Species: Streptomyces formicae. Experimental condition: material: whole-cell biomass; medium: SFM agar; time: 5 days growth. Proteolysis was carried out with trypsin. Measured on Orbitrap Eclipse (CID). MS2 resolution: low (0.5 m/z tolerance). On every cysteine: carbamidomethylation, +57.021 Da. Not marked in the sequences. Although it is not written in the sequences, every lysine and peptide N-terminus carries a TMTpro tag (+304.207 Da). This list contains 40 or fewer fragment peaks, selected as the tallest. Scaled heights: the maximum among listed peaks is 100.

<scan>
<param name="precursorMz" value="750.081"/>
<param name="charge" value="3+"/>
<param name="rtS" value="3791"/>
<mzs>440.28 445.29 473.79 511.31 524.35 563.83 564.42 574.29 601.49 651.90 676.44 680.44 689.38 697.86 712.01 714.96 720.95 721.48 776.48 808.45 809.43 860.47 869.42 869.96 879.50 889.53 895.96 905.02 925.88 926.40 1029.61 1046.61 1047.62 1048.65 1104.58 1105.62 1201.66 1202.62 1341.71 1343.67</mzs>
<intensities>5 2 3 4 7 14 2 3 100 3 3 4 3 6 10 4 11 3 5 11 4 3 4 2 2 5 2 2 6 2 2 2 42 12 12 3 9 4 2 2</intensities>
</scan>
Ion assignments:
511.31  y5
808.45  y8 +PAE
879.50  y9 +A
1104.58  y11 +PQ
1201.66  y12 +P
601.49  y12++
651.90  y13++ +T
680.44  y14++ +G
776.48  b4
889.53  b5 +I
1047.62  b7 +GT
720.95  b11++
869.42  b14++ +PAE
1029.61  b7-H2O
563.83  b8-H2O++
676.44  b10-H2O++
712.01  b11-H2O++
860.47  b14-H2O++
809.43  y8 isotope
1048.65  b7 isotope
1105.62  y11 isotope
1202.62  y12 isotope
Peptide: ITEQIGTPPQAPAEAPAPR
Assignment confidence: very high, 99%
Lower-ranked matches: n/a
PTMs: only the fixed ones | Elemental formula: C93[13C]7H163N25[15N]2O31 | Theoretical neutral mass: 2247.2184 Da | Protein match: Carrier domain-containing protein (KY5_2298c, A0A291Q723) | Position in protein: 31-49 | Species: Streptomyces formicae